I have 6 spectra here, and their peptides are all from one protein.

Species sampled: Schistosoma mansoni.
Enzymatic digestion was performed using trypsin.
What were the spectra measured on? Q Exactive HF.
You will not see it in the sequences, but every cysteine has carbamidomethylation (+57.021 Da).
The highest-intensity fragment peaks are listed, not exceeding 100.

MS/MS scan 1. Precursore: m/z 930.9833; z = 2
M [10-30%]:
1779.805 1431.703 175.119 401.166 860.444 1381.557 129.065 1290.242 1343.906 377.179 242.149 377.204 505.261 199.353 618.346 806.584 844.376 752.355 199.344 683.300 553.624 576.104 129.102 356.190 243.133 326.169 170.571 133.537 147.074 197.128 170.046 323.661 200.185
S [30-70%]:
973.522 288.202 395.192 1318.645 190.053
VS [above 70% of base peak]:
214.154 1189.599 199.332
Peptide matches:
- QITSLESEINQLQTEK - 0.99
Peaks accounted for: 377.204 y(3), 505.261 y(4), 618.346 y(5), 860.444 y(7), 973.522 y(8), 1189.599 y(10), 1318.645 y(11), 242.149 b(2), 129.102 y(1)-H2O, 326.169 b(3)-NH3, 214.154 a(2), 356.190 internal INQ

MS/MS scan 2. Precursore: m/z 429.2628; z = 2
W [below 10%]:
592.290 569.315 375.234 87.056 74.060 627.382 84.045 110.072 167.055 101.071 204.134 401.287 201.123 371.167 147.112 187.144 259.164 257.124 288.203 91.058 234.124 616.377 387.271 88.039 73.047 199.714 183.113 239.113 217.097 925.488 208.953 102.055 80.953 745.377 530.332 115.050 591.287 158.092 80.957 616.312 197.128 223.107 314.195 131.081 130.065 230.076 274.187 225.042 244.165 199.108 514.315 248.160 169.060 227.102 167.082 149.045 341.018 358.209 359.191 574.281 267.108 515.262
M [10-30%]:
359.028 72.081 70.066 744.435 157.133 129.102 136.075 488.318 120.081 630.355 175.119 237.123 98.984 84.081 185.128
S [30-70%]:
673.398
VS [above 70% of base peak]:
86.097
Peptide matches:
- LAGQLTVR - 0.99
Peaks accounted for: 175.119 y(1), 274.187 y(2), 375.234 y(3), 488.318 y(4), 616.377 y(5), 673.398 y(6), 744.435 y(7), 185.128 b(2), 158.092 y(1)-NH3, 358.209 y(3)-NH3, 157.133 a(2), 183.113 internal TV-H2O, 201.123 internal TV, 257.124 internal AGQ, 72.081 imm V, 74.060 imm T, 84.045 imm Q-NH3, 86.097 imm L/I, 101.071 imm Q
Likely also present: GGDPELIR (2+), giving 115.050 b(2), 230.076 b(3), 288.203 y(2), 401.287 y(3), 530.332 y(4), 627.382 y(5)

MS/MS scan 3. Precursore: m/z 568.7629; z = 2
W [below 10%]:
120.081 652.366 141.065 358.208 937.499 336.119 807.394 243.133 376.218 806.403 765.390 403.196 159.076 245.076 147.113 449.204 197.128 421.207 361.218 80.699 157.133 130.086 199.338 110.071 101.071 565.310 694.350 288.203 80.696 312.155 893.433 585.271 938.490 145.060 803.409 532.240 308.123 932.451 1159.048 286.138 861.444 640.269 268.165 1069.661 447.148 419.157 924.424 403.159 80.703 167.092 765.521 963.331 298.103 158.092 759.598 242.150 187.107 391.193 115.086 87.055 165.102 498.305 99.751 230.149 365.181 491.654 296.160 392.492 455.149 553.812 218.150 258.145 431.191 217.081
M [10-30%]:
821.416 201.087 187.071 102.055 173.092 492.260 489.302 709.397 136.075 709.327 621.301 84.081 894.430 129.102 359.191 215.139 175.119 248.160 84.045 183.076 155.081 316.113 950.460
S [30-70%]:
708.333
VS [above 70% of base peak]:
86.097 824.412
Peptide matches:
- ADELSEMSVR - 0.99
Peaks accounted for: 175.119 y(1), 361.218 y(3), 492.260 y(4), 621.301 y(5), 708.333 y(6), 821.416 y(7), 950.460 y(8), 187.071 b(2), 316.113 b(3), 158.092 y(1)-NH3, 803.409 y(7)-H2O, 932.451 y(8)-H2O, 298.103 b(3)-H2O, 159.076 a(2), 84.045 imm E-H2O, 86.097 imm L/I, 102.055 imm E
Likely also present: EALDGYLQTK (2+), giving 147.113 y(1), 201.087 b(2), 248.160 y(2), 376.218 y(3), 489.302 y(4), 652.366 y(5), 824.412 y(7), 937.499 y(8)

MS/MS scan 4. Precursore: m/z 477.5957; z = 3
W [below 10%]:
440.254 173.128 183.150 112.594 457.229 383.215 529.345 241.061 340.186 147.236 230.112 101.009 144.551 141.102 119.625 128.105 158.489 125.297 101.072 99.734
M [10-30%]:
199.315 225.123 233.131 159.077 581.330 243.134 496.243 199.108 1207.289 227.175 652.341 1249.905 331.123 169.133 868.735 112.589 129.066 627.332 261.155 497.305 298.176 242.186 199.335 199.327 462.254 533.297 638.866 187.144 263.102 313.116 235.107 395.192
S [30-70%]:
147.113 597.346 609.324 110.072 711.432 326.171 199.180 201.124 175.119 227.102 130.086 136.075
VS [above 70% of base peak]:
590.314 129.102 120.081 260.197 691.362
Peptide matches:
- IPEVSTITGASDIK - 0.98
Peaks accounted for: 147.113 y(1), 260.197 y(2), 462.254 y(4), 533.297 y(5), 590.314 y(6), 691.362 y(7), 340.186 b(3), 627.332 b(6), 129.102 y(1)-H2O, 130.086 y(1)-NH3, 242.186 y(2)-H2O, 609.324 b(6)-H2O, 183.150 a(2), 230.112 internal TGA, 326.171 internal PEV, 331.123 internal GASD

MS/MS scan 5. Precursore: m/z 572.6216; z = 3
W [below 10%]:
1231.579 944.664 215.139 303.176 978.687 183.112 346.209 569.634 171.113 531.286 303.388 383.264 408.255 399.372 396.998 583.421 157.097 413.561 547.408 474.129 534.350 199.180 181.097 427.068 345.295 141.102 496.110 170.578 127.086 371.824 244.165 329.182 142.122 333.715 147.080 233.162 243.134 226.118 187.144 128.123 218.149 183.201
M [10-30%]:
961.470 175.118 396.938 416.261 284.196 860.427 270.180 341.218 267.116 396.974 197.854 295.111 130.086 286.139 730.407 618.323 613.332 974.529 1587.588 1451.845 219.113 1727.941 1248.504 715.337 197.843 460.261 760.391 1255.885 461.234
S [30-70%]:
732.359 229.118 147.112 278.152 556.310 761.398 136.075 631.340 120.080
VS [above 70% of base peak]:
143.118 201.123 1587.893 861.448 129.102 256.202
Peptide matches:
- DLVADLQTQNSDLQR - 0.99
Peaks accounted for: 175.118 y(1), 303.176 y(2), 416.261 y(3), 531.286 y(4), 618.323 y(5), 732.359 y(6), 860.427 y(7), 961.470 y(8), 229.118 b(2), 715.337 y(6)-NH3, 201.123 a(2), 284.196 internal LVA, 286.139 internal VAD
Likely also present: GVLLFGPPGTGK (2+), giving 147.112 y(1), 157.097 b(2), 270.180 b(3), 383.264 b(4), 556.310 y(6), 613.332 y(7)

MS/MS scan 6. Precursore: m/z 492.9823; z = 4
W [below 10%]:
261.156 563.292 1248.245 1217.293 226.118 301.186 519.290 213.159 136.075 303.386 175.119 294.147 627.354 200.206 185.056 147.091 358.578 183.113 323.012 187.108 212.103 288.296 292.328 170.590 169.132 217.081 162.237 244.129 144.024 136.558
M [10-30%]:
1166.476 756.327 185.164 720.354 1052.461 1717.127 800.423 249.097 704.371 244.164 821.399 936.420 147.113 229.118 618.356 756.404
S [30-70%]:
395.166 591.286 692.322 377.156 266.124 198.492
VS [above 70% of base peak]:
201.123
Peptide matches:
- HQEPVIVDDDTSDKENK - 0.99
Peaks accounted for: 147.113 y(1), 261.156 y(2), 720.354 y(6), 821.399 y(7), 936.420 y(8), 1166.476 y(10), 266.124 b(2), 395.166 b(3), 591.286 b(5), 704.371 b(6), 244.129 y(2)-NH3, 249.097 b(2)-NH3, 377.156 b(3)-H2O, 563.292 a(5)

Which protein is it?
Dynactin subunit 1 (A0A3Q0KPL2).